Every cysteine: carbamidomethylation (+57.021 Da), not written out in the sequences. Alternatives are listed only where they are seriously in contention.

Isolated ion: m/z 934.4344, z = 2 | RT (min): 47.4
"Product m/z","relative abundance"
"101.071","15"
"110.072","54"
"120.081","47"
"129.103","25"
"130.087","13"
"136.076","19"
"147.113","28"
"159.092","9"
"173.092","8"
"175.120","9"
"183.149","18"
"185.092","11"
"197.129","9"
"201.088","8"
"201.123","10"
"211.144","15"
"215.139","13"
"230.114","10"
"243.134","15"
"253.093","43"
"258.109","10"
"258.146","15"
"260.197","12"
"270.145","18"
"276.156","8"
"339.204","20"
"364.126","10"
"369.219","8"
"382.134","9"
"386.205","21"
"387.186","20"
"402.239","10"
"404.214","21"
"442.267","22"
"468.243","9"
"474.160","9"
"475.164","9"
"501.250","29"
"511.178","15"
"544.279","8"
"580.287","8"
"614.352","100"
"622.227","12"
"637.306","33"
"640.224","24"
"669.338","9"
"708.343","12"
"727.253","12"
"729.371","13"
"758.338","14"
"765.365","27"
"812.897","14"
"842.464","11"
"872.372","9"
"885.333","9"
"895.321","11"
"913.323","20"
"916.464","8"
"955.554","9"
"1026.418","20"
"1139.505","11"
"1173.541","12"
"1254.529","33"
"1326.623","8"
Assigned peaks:
ion	m/z
y1	147.113
y2	276.156
y3	404.214
y5	614.352
y7	842.464
y8	955.554
b2	253.093
b3	382.134
b4	511.178
b5	640.224
b6	727.253
b8	1026.418
b9	1139.505
b10	1254.529
y1-H2O	129.103
y1-NH3	130.087
y2-H2O	258.146
y3-H2O	386.205
y3-NH3	387.186
b3-H2O	364.126
b7-H2O	895.321
internal-PI-CO	183.149
internal-PI	211.144
internal-QE-CO	230.114
internal-QE	258.109
internal-PIQ	339.204
internal-PIQE	468.243
Imm-Q	101.071
Imm-H	110.072
Imm-W	159.092
Matches:
  HDEEESWILDPIQEK (very high, 99%)
Calculated monoisotopic mass: 1866.8636 Da; Bond coverage: 12 of 14; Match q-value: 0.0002; Source protein: Vacuolar protein sorting-associated protein 35 (VPS35, P34110); Location: 519-533; Organism: Saccharomyces cerevisiae; Precursor neutral mass: 1866.854 Da; Order taken from the database: H1-D2, P11-I12

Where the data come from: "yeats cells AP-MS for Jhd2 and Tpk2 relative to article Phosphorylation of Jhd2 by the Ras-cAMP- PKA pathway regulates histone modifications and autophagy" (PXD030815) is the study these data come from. The biological source of the sample is Saccharomyces cerevisiae. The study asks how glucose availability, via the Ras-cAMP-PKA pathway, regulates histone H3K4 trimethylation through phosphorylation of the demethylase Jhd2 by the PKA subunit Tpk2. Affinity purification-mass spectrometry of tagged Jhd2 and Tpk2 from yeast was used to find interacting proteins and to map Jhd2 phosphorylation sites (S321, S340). Sample conditions: material: affinity-purified protein complexes from cell lysate; medium: YPD rich medium; time: grown to OD600 1.0; extract: anti-FLAG or IgG bead affinity purification, on-bead trypsin digest. Proteins were subjected to digestion with trypsin. Spectra were acquired by HCD fragmentation; the instrument was Q Exactive HF.